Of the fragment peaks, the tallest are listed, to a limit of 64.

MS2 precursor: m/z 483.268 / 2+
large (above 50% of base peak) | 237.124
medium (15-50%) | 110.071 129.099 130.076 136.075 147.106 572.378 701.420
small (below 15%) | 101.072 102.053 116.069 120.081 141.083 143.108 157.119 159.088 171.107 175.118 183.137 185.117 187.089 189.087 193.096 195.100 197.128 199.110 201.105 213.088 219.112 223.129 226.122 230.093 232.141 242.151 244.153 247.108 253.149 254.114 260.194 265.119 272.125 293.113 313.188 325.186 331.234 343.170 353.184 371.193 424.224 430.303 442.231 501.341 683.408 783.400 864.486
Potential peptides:
- TYEAAVALK	99%
Formula: C44H72N10O14
Theoretical neutral mass: 964.5229 Da
Bond coverage: 7 of 8
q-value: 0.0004
Observed mass: 964.521 Da
Stretches of unproven order: L8-K9
Fragment matches: immonium Y 136.075, a2 237.124, int. AAV 242.151, b2-H2O 247.108, int. EAA-H2O 254.114, y2 260.194, b2 265.119, int. EAA 272.125, int. YE 293.113, int. AAVA 313.188, y3 331.234, int. EAAV 371.193, y4 430.303, y5 501.341, y6 572.378, y7-H2O 683.408, y7 701.420, y8 864.486

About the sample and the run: Cleaved with trypsin.